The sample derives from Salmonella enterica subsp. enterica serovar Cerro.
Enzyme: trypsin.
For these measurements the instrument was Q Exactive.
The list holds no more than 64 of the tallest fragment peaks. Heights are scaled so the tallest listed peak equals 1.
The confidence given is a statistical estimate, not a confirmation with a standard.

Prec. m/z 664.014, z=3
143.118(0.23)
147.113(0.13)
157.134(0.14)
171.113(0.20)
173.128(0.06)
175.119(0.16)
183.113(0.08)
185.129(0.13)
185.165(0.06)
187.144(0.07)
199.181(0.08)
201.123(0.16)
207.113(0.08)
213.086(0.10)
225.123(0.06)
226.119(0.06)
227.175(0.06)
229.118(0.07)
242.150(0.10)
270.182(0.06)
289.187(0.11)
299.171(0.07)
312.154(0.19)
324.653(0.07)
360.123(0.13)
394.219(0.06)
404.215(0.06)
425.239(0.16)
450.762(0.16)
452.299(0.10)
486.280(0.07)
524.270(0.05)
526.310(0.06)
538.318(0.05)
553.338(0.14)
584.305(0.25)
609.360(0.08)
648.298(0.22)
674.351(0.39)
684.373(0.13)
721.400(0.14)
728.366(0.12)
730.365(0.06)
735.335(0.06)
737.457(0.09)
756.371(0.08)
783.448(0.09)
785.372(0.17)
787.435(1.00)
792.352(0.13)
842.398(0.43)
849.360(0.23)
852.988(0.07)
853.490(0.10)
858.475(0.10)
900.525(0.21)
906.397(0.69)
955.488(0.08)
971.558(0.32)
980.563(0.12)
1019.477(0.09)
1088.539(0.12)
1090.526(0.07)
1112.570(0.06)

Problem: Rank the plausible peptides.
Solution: SFKPDVIIALGGGSPM(ox)DAAK [0.98]

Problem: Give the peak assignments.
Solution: 143.118 internal LG-CO | 147.113 y_1+ | 157.134 internal IA-CO | 171.113 internal LG | 185.129 internal IA | 199.181 internal II-CO | 201.123 y_2-NH3+ | 207.113 a_2+ | 213.086 internal PD | 227.175 internal II | 242.150 internal ALG | 289.187 y_3+ | 299.171 internal ALGG | 312.154 internal PDV | 324.653 y_6++ | 360.123 internal PM(ox)D | 394.219 b_7++ | 404.215 y_4+ | 425.239 internal PDVI | 450.762 b_8++ | 486.280 b_9++ | 584.305 y_6-CH4SO+ | 609.360 internal PDVIIA | 648.298 y_6+ | 674.351 b_6+ | 735.335 y_7+ | 787.435 b_7+ | 792.352 y_8+ | 842.398 y_10-CH4SO+ | 849.360 y_9+ | 900.525 b_8+ | 906.397 y_10+ | 955.488 y_11-CH4SO+ | 971.558 b_9+ | 1019.477 y_11+ | 1090.526 y_12+